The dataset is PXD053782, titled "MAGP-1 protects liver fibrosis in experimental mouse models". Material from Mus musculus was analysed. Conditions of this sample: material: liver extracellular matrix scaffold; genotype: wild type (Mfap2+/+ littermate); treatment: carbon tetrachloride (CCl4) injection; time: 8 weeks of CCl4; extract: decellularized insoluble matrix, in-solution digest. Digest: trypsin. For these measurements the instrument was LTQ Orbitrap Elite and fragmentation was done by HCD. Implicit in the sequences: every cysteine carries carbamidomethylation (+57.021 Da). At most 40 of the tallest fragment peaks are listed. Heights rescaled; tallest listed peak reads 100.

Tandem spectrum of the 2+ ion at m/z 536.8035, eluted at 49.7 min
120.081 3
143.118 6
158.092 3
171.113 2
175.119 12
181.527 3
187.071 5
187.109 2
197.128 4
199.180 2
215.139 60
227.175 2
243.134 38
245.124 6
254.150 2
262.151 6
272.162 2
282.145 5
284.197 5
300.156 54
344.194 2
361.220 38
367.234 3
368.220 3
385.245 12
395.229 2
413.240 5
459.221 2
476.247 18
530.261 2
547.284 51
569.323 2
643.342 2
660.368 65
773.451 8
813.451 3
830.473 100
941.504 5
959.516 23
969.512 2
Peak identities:
  143.118 int(GL-28)
  158.092 y_1-17
  171.113 int(GL)
  175.119 y_1
  187.071 int(EG)
  187.109 int(VS)
  199.180 int(LL-28)
  215.139 a_2
  227.175 int(LL)
  243.134 b_2
  245.124 y_2-17
  262.151 y_2
  272.162 a_3
  282.145 b_3-18
  284.197 int(GLL)
  300.156 b_3
  344.194 y_3-17
  361.220 y_3
  385.245 a_4
  395.229 b_4-18
  413.240 b_4
  459.221 y_4-17
  476.247 y_4
  530.261 y_5-17
  547.284 y_5
  643.342 y_6-17
  660.368 y_6
  773.451 y_7
  813.451 y_8-17
  830.473 y_8
  941.504 y_9-18
  959.516 y_9
Best match: LEGLLAN[+0.9840]VSR
Conf.: 99%
Modified residues: deamidation on N7 | Elemental formula: C46H81N13O16 | Protein's organism: Mus musculus | Measured neutral mass: 1071.592 Da